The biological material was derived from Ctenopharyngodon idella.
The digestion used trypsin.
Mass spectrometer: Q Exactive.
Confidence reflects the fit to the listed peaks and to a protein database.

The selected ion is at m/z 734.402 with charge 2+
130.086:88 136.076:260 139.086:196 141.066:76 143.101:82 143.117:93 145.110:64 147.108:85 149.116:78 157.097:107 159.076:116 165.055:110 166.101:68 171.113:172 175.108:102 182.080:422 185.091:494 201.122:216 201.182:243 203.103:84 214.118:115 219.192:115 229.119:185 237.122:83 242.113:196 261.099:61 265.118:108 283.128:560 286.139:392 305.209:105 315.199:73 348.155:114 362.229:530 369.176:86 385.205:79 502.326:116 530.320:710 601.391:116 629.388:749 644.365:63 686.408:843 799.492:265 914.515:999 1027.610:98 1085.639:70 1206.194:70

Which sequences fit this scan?
[+304.2054]-GPAVGIDLGTTY (almost certain, 99%)

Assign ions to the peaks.
Imm-Y 136.076
internal GT-H2O 141.066
internal AV-CO 143.117
internal VG 157.097
internal GT 159.076
internal AV 171.113
internal TT-CO 175.108
y1 182.080
internal TT-H2O 185.091
internal ID-CO 201.122
internal TT 203.103
internal ID 229.119
y2-H2O 265.118
y2 283.128
internal GID 286.139
cleaved tag 305.209
b1 362.229
internal VGID 385.205
a3 502.326
b3 530.320
a4 601.391
b4 629.388
b5 686.408
b6 799.492
b7 914.515
b8 1027.610